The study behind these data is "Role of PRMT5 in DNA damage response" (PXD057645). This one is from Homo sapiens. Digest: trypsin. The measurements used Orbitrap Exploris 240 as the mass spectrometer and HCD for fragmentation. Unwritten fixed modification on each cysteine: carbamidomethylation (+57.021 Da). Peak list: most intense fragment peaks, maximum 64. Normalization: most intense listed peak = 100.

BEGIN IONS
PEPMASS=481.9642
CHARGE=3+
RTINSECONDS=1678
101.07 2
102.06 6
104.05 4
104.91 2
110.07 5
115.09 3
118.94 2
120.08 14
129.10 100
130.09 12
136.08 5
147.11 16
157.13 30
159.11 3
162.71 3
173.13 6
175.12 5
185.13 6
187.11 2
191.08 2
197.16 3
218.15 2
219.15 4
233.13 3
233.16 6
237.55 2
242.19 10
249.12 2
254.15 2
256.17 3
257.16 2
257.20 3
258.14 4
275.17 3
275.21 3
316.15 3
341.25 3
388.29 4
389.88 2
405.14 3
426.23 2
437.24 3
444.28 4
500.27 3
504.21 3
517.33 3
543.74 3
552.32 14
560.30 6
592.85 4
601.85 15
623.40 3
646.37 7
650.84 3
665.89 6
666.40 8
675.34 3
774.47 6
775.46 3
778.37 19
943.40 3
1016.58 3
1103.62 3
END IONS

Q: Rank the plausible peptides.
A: LKVSELKEELKK (confidence 99%)

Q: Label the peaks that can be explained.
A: 147.11 y1, 275.21 y2, 388.29 y3, 517.33 y4, 646.37 y5, 774.47 y6, 444.28 y7^2, 1103.62 y9, 552.32 y9^2, 601.85 y10^2, 665.89 y11^2, 242.19 b2, 341.25 b3, 129.10 y1-18, 130.09 y1-17, 257.20 y2-18, 592.85 y10-18^2, 316.15 internal-VSE, 500.27 internal-ELKE, 102.06 imm E

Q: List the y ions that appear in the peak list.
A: y1, y2, y3, y4, y5, y6, y7, y9, y10 and y11.

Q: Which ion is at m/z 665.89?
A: m/z 665.89 is assigned as y11^2, that is, the last 11 residues (KVSELKEELKK), charge 2+.